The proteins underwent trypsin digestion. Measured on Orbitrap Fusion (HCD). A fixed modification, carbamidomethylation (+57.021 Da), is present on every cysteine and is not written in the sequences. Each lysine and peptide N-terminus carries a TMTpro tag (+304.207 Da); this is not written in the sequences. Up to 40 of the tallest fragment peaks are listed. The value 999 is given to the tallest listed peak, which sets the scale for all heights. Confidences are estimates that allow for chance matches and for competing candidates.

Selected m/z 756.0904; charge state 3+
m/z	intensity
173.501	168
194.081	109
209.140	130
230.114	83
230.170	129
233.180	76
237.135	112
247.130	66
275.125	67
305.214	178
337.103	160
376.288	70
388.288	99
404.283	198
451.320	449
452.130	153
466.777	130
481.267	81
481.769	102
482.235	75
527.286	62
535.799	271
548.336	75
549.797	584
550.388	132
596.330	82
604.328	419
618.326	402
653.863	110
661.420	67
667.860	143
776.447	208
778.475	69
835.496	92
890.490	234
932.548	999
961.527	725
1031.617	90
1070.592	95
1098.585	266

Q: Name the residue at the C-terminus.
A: That is lysine (K).

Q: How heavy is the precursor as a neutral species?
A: Multiplying (m/z − 1.00728) by 3 gives a neutral mass of 2265.249 Da.

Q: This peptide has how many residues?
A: 17 residues in total.

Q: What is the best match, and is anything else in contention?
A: VGSLDNAHHVPGGGNVK
P(correct): 99%

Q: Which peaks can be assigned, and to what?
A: {"y1": 451.32, "y2": 550.39, "y5": 778.48, "y6": 835.50, "y7": 932.55, "y7++": 466.78, "y8": 1031.62, "b1": 404.28, "b3": 548.34, "b4": 661.42, "b5": 776.45, "b6": 890.49, "b7": 961.53, "b8": 1098.59, "b8++": 549.80, "b9++": 618.33, "b10++": 667.86, "a1": 376.29, "a8": 1070.59, "int. HV-CO": 209.14, "int. HV": 237.14, "int. HH-CO": 247.13, "int. HH": 275.13, "int. PGGGNV": 482.24, "tag ion": 305.21}

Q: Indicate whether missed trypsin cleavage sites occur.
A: It has none.

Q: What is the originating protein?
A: Microtubule-associated protein 2 (Map2, P15146), residues 1774 to 1790.